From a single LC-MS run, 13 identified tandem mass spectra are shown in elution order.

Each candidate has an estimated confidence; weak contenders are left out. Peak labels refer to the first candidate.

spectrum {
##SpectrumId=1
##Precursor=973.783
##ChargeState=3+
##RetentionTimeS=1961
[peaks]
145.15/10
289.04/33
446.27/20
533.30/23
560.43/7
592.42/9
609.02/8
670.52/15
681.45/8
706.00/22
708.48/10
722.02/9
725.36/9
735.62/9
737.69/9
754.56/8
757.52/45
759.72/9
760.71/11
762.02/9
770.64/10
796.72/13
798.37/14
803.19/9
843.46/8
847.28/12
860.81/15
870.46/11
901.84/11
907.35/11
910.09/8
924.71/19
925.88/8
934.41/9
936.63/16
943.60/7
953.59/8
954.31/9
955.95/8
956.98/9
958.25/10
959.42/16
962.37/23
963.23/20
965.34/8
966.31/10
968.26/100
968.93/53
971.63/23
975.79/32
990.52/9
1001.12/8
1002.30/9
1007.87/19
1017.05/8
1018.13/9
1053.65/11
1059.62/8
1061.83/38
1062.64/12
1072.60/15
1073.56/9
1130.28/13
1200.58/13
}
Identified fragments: 446.27: y4 | 533.30: y5 | 670.52: y6 | 757.52: y7 | 870.46: y8 | 971.63: y9 | 1072.60: y10 | 1200.58: y11 | 847.28: y15++ | 1018.13: y19++ | 1061.83: y20++ | 1130.28: y21++ | 907.35: y25+++ | 798.37: b7 | 924.71: b17++ | 953.59: y9-H2O | 706.00: b14-H2O++ | 796.72: b15++ or b22+++ | 1073.56: y10 isotope
Hits: {"LSQNSMHSSPASSNYQQTTISHSPSSR": 0.99}
Intensity explained: 34%; Backbone bonds with an ion: 13 of 26; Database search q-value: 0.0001

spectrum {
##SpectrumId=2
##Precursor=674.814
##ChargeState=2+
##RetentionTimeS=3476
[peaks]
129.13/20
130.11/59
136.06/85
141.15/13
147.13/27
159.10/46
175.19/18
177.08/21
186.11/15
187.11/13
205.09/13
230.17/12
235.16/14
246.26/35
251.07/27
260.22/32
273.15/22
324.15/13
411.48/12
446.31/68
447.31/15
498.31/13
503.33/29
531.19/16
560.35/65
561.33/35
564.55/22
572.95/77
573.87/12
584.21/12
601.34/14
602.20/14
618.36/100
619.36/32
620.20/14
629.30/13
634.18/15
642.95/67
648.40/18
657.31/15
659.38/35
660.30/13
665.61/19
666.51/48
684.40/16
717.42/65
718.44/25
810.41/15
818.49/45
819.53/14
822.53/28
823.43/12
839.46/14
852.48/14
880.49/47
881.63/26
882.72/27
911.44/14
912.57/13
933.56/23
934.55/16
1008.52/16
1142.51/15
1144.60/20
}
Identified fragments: 147.13: y1 | 260.22: y2 | 446.31: y3 | 818.49: y7 | 1144.60: y10 | 572.95: y10++ | 601.34: y11++ | 205.09: b2 | 531.19: b5 | 129.13: y1-H2O | 177.08: a2 | 503.33: a5 | 657.31: b7-H2O or y5-NH3 | 159.10: W immonium | 447.31: y3 isotope | 819.53: y7 isotope
Hits: {"M(+15.99)GPDNGSEVWLK": 0.99}
Intensity explained: 27%; Backbone bonds with an ion: 6 of 11; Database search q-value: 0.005

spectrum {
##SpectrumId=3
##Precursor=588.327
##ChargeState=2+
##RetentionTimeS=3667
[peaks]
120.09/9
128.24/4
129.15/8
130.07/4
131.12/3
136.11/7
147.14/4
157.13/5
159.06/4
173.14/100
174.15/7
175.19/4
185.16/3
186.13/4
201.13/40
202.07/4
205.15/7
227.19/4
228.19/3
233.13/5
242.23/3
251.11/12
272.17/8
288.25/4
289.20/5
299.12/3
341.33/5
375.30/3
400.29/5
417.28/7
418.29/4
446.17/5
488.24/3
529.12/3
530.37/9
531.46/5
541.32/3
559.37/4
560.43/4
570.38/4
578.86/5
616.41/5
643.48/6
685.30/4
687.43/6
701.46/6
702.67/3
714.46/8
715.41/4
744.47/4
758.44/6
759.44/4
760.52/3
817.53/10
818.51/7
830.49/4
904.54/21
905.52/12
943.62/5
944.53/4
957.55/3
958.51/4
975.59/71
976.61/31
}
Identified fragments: 147.14: y1 | 289.20: y3 | 417.28: y4 | 530.37: y5 | 643.48: y6 | 714.46: y7 | 817.53: y8 | 904.54: y9 | 975.59: y10 | 201.13: b2 | 272.17: b3 | 129.15: y1-H2O | 400.29: y4-NH3 | 957.55: y10-H2O | 173.14: a2 | 715.41: y7 isotope | 818.51: y8 isotope | 905.52: y9 isotope | 976.61: y10 isotope
Hits: {"TVASCALLQAAK": 0.90}

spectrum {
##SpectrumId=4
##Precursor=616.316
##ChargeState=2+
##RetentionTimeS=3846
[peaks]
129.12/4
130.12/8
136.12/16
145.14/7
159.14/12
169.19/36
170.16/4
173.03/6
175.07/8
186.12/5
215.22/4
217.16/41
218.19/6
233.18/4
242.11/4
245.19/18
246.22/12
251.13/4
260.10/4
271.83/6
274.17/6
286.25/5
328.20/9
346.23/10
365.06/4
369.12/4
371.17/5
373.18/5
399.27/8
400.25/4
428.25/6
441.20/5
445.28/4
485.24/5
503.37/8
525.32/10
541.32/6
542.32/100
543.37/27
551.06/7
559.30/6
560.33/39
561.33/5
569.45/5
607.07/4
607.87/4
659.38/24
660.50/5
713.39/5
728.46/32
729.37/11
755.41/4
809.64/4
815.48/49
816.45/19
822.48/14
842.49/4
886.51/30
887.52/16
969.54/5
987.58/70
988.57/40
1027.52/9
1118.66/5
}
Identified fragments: 175.07: y1 | 274.17: y2 | 445.28: y4 | 542.32: y5 | 271.83: y5++ | 728.46: y6 | 815.48: y7 | 886.51: y8 | 987.58: y9 | 1118.66: y10 | 245.19: b2 | 346.23: b3 | 371.17: y3-NH3 | 428.25: y4-NH3 | 525.32: y5-NH3 | 969.54: y9-H2O | 328.20: b3-H2O | 399.27: b4-H2O | 217.16: a2 | 159.14: W immonium | 543.37: y5 isotope | 729.37: y6 isotope | 816.45: y7 isotope | 887.52: y8 isotope | 988.57: y9 isotope
Hits: {"LMTASWPGNVR": 0.99}
Intensity explained: 64%; Backbone bonds with an ion: 9 of 10; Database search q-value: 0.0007

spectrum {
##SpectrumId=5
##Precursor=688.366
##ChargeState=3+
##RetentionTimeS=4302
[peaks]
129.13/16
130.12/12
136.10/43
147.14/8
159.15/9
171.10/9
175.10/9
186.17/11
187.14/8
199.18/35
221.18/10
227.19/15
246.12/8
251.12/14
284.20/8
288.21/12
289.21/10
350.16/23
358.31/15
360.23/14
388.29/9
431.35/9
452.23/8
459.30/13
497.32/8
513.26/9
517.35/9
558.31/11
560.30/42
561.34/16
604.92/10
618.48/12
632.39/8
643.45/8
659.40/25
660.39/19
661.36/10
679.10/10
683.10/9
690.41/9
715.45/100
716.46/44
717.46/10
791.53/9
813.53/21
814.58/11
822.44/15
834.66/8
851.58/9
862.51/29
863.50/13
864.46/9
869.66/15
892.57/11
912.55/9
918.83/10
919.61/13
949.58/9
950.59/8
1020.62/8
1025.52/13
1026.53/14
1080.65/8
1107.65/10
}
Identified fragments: 147.14: y1 | 791.53: y7 | 892.57: y8 | 1080.65: y10 | 813.53: b9 | 912.55: b10 | 129.13: y1-H2O | 643.45: y6-NH3 | 814.58: b9 isotope
Hits: {"KIIVACGGAVATSTMAAEEIK": 0.90}

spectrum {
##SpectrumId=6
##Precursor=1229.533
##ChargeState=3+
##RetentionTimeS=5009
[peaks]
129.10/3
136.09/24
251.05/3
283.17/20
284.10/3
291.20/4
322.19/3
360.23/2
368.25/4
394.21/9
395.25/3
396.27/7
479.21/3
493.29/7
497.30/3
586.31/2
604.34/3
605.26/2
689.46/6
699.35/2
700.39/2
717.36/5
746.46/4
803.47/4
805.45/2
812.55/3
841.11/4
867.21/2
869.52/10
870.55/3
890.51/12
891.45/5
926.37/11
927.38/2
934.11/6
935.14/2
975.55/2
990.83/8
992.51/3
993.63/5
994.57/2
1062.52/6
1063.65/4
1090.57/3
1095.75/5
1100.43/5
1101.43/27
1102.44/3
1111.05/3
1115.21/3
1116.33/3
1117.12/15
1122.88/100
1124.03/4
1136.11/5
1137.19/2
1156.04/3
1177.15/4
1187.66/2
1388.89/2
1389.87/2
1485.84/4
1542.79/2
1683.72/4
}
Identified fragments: 291.20: y3 | 394.21: y4 | 493.29: y5 | 689.46: y7 | 746.46: y8 | 803.47: y9 | 890.51: y10 | 1062.52: y12 | 812.55: y17++ | 869.52: y19++ | 934.11: y20++ | 1100.43: y23++ | 1136.11: y24++ | 1187.66: y25++ | 1485.84: y30++ | 1122.88: y34+++ | 322.19: b3 | 604.34: b6 | 717.36: b7 | 975.55: b18++ | 129.10: y1-H2O | 586.31: b6-H2O | 699.35: b7-H2O | 700.39: b7-NH3 | 136.09: Y immonium | 395.25: y4 isotope | 891.45: y10 isotope | 1063.65: y12 isotope
Hits: {"SAYPGQITSNM[+15.9949]FCAGYLEGGKDSCQGDSGGPVVCSGK": 0.90}

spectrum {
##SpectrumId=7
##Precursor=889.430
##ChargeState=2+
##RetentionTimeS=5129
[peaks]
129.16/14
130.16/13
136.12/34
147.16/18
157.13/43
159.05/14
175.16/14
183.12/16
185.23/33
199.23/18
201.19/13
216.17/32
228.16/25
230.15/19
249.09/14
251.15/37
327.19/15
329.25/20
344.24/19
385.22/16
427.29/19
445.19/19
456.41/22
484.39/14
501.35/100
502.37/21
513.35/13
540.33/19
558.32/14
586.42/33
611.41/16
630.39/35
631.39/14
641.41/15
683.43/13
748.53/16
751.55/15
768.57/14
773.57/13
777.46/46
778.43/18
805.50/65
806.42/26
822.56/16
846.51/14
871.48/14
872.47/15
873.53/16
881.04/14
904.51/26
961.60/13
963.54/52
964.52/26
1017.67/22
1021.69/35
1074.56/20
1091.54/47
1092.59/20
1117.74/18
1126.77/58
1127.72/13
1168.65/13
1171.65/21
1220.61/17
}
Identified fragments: 175.16: y1 | 501.35: y5 | 630.39: y6 | 777.46: y7 | 963.54: y8 | 1091.54: y9 | 1220.61: y10 | 216.17: b2 | 344.24: b3 | 445.19: b4 | 558.32: b5 | 157.13: y1-H2O | 228.16: y2-H2O | 329.25: y3-H2O | 1074.56: y9-NH3 | 327.19: b3-NH3 | 427.29: b4-H2O | 540.33: b5-H2O | 159.05: W immonium | 502.37: y5 isotope | 631.39: y6 isotope | 778.43: y7 isotope | 964.52: y8 isotope | 1092.59: y9 isotope
Hits: {"SQQTLEQWFEPGTAR": 0.99}
Intensity explained: 45%; Backbone bonds with an ion: 10 of 14; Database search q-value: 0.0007

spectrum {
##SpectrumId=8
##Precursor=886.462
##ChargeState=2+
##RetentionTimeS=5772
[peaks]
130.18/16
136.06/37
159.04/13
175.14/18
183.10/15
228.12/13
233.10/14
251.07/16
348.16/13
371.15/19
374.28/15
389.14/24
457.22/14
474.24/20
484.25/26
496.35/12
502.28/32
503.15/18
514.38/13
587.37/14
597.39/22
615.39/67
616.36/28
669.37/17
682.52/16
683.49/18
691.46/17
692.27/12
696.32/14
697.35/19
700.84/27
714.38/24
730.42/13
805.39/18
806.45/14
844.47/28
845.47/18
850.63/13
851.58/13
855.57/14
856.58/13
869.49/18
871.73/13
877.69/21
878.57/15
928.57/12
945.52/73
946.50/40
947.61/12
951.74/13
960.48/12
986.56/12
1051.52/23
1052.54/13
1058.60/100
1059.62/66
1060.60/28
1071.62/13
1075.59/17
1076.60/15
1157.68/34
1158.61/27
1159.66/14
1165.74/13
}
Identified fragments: 374.28: y3 | 615.39: y6 | 730.42: y7 | 844.47: y8 | 945.52: y9 | 1058.60: y10 | 1157.68: y11 | 389.14: b4 | 502.28: b5 | 714.38: b7 | 928.57: b9 | 228.12: y2-H2O | 371.15: b4-H2O | 484.25: b5-H2O | 696.32: b7-H2O | 474.24: a5 | 587.37: a6 | 175.14: y1 or a2 | 597.39: y6-H2O or b6-H2O | 877.69: prec-H2O++ | 616.36: y6 isotope | 845.47: y8 isotope | 946.50: y9 isotope | 1059.62: y10 isotope | 1158.61: y11 isotope
Hits: {"DSEGLLVLTNDGALQAR": 0.99}
Intensity explained: 55%; Backbone bonds with an ion: 9 of 16; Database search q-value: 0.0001

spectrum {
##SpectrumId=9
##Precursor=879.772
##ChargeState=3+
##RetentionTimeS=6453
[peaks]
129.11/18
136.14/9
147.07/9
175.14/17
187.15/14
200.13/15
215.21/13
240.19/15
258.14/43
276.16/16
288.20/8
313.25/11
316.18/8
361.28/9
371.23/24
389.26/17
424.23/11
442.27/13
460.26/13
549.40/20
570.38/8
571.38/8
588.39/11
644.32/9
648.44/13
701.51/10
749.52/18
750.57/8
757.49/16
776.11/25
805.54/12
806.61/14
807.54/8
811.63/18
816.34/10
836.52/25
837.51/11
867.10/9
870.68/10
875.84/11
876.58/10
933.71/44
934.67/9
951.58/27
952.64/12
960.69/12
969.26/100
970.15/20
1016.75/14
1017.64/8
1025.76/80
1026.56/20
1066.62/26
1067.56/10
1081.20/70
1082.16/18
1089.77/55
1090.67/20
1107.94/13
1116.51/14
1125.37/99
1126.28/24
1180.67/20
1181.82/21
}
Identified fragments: 288.20: y2 | 549.40: y4 | 648.44: y5 | 749.52: y6 | 836.52: y7 | 951.58: y8 | 1066.62: y9 | 1180.67: y10 | 776.11: y13++ | 811.63: y14++ | 933.71: y16++ | 969.26: y17++ | 1025.76: y18++ | 1089.77: y19++ | 1125.37: y20++ | 1181.82: y21++ | 276.16: b3 | 389.26: b4 | 460.26: b5 | 588.39: b6 | 701.51: b7 | 258.14: b3-H2O | 371.23: b4-H2O | 442.27: b5-H2O | 570.38: b6-H2O | 571.38: b6-NH3 | 147.07: a2 | 361.28: a4 | 175.14: b2 or y1 | 750.57: y6 isotope | 837.51: y7 isotope | 952.64: y8 isotope | 1067.56: y9 isotope
Hits: {"SSTLAQLADEAKELNDDSTVNFLR": 0.99}
Intensity explained: 64%; Backbone bonds with an ion: 16 of 23; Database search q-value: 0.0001

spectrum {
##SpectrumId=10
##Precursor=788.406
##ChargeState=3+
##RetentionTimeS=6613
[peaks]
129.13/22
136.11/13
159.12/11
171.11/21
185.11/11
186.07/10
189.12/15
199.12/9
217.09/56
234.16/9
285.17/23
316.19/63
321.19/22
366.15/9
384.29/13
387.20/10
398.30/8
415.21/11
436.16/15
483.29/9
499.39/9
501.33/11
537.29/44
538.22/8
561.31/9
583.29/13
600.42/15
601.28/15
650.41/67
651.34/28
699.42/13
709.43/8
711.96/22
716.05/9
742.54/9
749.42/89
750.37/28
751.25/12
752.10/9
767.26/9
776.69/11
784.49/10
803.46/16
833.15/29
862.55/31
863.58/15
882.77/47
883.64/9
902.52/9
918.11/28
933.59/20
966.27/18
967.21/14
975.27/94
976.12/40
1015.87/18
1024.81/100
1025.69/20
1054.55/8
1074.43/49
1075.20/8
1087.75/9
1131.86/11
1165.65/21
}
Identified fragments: 234.16: y2 | 321.19: y3 | 436.16: y4 | 537.29: y5 | 650.41: y6 | 749.42: y7 | 862.55: y8 | 933.59: y9 | 1165.65: y11 | 711.96: y13++ | 776.69: y14++ | 833.15: y15++ | 882.77: y16++ | 918.11: y17++ | 975.27: y18++ | 1024.81: y19++ | 1074.43: y20++ | 1131.86: y21++ | 217.09: b2 | 316.19: b3 | 415.21: b4 | 699.42: b7 | 716.05: b13++ | 129.13: y1-H2O | 199.12: b2-H2O | 742.54: b14-H2O++ | 189.12: a2 | 501.33: a5 | 784.49: a8 | 583.29: y11++ or b6-NH3 | 538.22: y5 isotope | 750.37: y7 isotope | 863.58: y8 isotope
Hits: {"TDVVNAVLEKECEAIVLTDSSK": 0.90}

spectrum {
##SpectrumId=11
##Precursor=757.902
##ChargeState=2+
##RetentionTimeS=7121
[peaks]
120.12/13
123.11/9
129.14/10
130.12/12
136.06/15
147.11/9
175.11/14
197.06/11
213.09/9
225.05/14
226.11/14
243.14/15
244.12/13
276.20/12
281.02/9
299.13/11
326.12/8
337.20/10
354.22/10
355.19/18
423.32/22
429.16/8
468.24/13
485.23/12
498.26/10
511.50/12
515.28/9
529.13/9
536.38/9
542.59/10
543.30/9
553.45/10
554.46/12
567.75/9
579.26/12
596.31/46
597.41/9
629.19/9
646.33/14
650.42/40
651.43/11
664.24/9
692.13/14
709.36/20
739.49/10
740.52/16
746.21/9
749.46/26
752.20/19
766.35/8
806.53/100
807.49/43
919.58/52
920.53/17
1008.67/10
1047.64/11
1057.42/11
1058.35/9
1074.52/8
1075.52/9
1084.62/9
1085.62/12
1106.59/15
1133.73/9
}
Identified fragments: 175.11: y1 | 276.20: y2 | 423.32: y3 | 536.38: y4 | 650.42: y5 | 749.46: y6 | 806.53: y7 | 919.58: y8 | 1047.64: y9 | 225.05: b2 | 354.22: b3 | 468.24: b4 | 596.31: b5 | 709.36: b6 | 766.35: b7 | 337.20: b3-NH3 | 579.26: b5-NH3 | 1074.52: b10-H2O | 1075.52: b10-NH3 | 326.12: a3 | 120.12: F immonium | 597.41: b5 isotope | 651.43: y5 isotope | 807.49: y7 isotope | 920.53: y8 isotope
Hits: {"(-17.03)-QLENQLGVNLFTR": 0.99}
Intensity explained: 55%; Backbone bonds with an ion: 11 of 12; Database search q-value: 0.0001

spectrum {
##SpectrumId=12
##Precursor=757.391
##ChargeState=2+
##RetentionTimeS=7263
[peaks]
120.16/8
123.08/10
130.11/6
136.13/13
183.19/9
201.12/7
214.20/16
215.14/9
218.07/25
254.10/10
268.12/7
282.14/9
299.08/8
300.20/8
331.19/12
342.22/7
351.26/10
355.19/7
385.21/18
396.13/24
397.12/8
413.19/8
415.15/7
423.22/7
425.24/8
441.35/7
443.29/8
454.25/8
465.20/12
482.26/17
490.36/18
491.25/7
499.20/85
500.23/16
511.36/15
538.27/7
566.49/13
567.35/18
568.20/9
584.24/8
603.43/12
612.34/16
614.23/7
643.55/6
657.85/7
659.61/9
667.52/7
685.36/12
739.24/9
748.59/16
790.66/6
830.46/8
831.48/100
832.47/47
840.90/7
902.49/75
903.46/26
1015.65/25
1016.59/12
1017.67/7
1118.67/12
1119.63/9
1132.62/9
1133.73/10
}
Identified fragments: 490.36: y4 | 603.43: y5 | 831.48: y7 | 902.49: y8 | 1015.65: y9 | 1118.67: y10 | 183.19: b2 | 282.14: b3 | 396.13: b4 | 499.20: b5 | 612.34: b6 | 130.11: y1-NH3 | 482.26: b5-NH3 | 254.10: a3 | 584.24: a6 | 748.59: prec-H2O++ | 397.12: b4 isotope | 491.25: y4 isotope | 500.23: b5 isotope | 832.47: y7 isotope | 903.46: y8 isotope | 1016.59: y9 isotope | 1119.63: y10 isotope
Hits: {"[-17.0265]-QAVNCLAPMITLEK": 0.90}

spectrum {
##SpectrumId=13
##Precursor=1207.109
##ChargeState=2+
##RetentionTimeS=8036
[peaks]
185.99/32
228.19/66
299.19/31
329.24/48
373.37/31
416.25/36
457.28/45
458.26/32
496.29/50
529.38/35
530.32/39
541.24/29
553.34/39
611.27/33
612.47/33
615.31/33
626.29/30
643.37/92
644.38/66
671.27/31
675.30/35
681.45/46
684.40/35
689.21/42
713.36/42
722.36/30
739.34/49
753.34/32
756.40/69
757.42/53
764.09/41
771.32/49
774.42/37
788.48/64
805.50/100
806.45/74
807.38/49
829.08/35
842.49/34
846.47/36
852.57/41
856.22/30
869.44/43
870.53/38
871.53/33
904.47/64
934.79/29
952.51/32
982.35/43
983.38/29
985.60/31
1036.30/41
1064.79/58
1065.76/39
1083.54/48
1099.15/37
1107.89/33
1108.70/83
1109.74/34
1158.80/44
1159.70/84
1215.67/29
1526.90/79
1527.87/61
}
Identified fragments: 373.37: y3 | 846.47: y8 | 1526.90: y16 | 764.09: y16++ | 185.99: b2 | 299.19: b3 | 529.38: b5 | 689.21: b7 | 788.48: b8 | 626.29: y6-H2O | 671.27: b7-H2O | 771.32: b8-NH3 | 869.44: b9-H2O | 1527.87: y16 isotope
Hits: {"NAIDDGCVVPGAGAVEVAMAEALIK": 0.90}

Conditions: Proteins were subjected to digestion with trypsin. MS/MS on Orbitrap Fusion, fragmentation by HCD. Fragments were measured at unit resolution, so match them within 0.5 m/z.